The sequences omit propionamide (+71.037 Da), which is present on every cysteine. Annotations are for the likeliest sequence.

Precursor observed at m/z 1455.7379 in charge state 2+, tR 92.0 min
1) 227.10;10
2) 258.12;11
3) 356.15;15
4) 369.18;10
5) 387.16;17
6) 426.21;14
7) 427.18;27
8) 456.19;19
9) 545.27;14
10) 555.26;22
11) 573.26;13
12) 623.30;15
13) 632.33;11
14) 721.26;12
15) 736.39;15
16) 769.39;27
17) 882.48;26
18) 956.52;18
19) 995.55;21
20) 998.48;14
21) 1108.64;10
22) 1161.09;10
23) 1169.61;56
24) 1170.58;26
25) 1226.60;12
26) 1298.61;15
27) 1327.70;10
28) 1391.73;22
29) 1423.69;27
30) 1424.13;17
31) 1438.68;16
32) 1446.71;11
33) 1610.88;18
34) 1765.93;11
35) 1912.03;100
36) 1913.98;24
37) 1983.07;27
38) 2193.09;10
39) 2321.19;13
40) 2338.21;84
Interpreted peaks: 227.10 = internal-PE; 258.12 = b2+; 356.15 = internal-PEE; 387.16 = b3+; 456.19 = b4-H2O+; 545.27 = a5+; 555.26 = b5-H2O+; 573.26 = b5+; 632.33 = y5+; 769.39 = y6+; 882.48 = y7+; 956.52 = y17++; 995.55 = y8+; 1108.64 = y9+; 1161.09 = y21-NH3++; 1169.61 = y21++; 1446.71 = prec-H2O++; 1610.88 = y14+; 1912.03 = y17+; 1983.07 = y18+; 2321.19 = y21-NH3+; 2338.21 = y21+
First choice: WAESVPEEAPGFSNTSLIILHQLEDK
Posterior probability: 0.90
Share of listed intensity explained: 65% | Bond coverage: 11 of 25 | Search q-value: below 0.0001 | Protein match: Nuclear pore complex protein Nup133 (NUP133, Q8WUM0) | Measured neutral mass: 2909.461 Da

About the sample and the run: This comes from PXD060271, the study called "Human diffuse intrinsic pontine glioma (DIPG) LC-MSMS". The analysed material came from Homo sapiens. Protein digestion was performed with trypsin. For these measurements the instrument was Q Exactive HF and fragmentation was done by HCD.